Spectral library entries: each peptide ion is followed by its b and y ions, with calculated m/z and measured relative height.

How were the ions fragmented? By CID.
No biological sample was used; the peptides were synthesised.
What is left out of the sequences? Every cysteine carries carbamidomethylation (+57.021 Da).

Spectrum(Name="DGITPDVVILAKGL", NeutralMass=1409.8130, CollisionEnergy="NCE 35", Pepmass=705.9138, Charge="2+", msms=[(286.140, 4, "b3"), (317.218, 5, "y3"), (387.187, 10, "b4"), (388.255, 7, "y4"), (501.340, 8, "y5"), (512.824, 4, "y10^2"), (563.348, 15, "y11^2"), (599.267, 2, "b6"), (611.856, 100, "b12^2"), (614.424, 8, "y6"), (619.890, 3, "y12^2"), (640.366, 5, "b13^2"), (648.400, 2, "y13^2"), (713.492, 2, "y7"), (797.404, 5, "b8"), (910.488, 7, "b9"), (1023.572, 6, "b10"), (1024.640, 34, "y10"), (1094.609, 14, "b11"), (1125.688, 16, "y11"), (1222.704, 25, "b12")])

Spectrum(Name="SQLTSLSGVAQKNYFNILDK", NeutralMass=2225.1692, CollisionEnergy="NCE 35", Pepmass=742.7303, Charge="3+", msms=[(216.098, 3, "b2"), (329.182, 4, "b3"), (430.230, 2, "b4"), (577.814, 2, "y9^2"), (602.351, 1, "y5"), (630.346, 2, "b6"), (641.843, 1, "y10^2"), (657.854, 2, "b13^2"), (677.362, 5, "y11^2"), (717.378, 2, "b7"), (726.896, 1, "y12^2"), (749.419, 3, "y6"), (755.407, 8, "y13^2"), (798.923, 16, "y14^2"), (855.465, 11, "y15^2"), (898.981, 24, "y16^2"), (912.483, 2, "y7"), (926.484, 1, "b17^2"), (949.505, 66, "y17^2"), (1006.047, 100, "y18^2"), (1026.526, 2, "y8"), (1040.539, 1, "b19^2")])

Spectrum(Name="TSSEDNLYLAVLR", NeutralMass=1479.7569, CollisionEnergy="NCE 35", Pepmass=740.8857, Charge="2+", msms=[(276.119, 1, "b3"), (288.203, 32, "y2"), (387.271, 42, "y3"), (405.162, 4, "b4"), (458.309, 62, "y4"), (481.295, 2, "y8^2"), (520.189, 11, "b5"), (571.393, 66, "y5"), (603.330, 1, "y10^2"), (634.231, 5, "b6"), (646.846, 40, "y11^2"), (690.362, 5, "y12^2"), (734.456, 100, "y6"), (747.316, 6, "b7"), (847.540, 25, "y7"), (910.379, 12, "b8"), (961.583, 31, "y8"), (1023.463, 16, "b9"), (1076.610, 42, "y9"), (1094.500, 15, "b10"), (1193.568, 18, "b11"), (1205.652, 13, "y10"), (1292.684, 17, "y11"), (1306.652, 6, "b12")])

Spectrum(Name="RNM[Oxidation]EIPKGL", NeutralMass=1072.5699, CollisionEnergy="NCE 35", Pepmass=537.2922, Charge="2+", msms=[(189.123, 2, "y2"), (271.151, 2, "b2"), (274.118, 2, "b4^2"), (328.703, 1, "y6^2"), (330.660, 1, "b5^2"), (379.187, 5, "b6^2"), (402.220, 1, "y7^2"), (414.271, 42, "y4"), (418.187, 3, "b3"), (443.234, 3, "b7^2"), (459.242, 2, "y8^2"), (471.745, 14, "b8^2"), (527.355, 20, "y5"), (547.229, 12, "b4"), (656.398, 2, "y6"), (660.313, 100, "b5"), (757.366, 2, "b6"), (885.461, 6, "b7"), (917.476, 2, "y8")])